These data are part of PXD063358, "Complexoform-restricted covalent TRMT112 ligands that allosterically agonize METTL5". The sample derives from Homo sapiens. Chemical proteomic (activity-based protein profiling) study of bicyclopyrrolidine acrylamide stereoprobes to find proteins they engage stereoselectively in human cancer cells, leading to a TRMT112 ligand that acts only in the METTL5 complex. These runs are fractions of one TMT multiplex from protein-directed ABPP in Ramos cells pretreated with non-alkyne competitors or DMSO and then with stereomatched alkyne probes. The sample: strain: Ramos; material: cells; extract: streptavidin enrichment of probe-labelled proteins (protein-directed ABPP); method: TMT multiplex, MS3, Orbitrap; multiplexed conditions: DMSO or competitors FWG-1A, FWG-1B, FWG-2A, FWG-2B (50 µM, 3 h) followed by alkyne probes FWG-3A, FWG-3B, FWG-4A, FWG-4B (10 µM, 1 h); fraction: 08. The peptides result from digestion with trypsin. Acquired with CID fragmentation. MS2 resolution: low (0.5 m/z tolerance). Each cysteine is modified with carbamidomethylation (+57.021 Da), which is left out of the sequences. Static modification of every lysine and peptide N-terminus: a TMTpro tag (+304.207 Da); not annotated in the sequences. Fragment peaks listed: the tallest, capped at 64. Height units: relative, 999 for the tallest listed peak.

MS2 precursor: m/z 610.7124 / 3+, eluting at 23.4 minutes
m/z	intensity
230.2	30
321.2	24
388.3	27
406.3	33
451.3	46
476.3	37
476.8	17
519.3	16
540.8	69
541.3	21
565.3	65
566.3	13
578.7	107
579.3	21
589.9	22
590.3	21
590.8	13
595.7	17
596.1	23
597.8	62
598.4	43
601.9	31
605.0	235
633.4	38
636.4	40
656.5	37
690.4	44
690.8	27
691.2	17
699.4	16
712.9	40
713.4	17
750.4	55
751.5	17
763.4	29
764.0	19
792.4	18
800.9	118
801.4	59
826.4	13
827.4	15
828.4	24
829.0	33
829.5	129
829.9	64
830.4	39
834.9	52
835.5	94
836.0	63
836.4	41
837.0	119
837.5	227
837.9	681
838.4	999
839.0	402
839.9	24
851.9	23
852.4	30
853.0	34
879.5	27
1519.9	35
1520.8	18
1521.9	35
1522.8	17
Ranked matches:
#1 TLKENANK, 90%
Elemental formula: C62[13C]21H143N15[15N]6O23
Calculated mass: 1829.1192 Da
Explained intensity: 17%
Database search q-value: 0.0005
Measured neutral mass: 1829.115 Da
Order not fixed by the main ion series: none
Assigned peaks:
mz,ion
406.3,b1
451.3,y1
519.3,b2
540.8,b4 2+
565.3,y2
566.3,y2 iso1
597.8,b5 2+
605.0,precursor-H2O 3+
633.4,b6 2+
636.4,y3
656.5,y6 2+
690.4,b7 2+
712.9,y7 2+
750.4,y4
751.5,y4 iso1
879.5,y5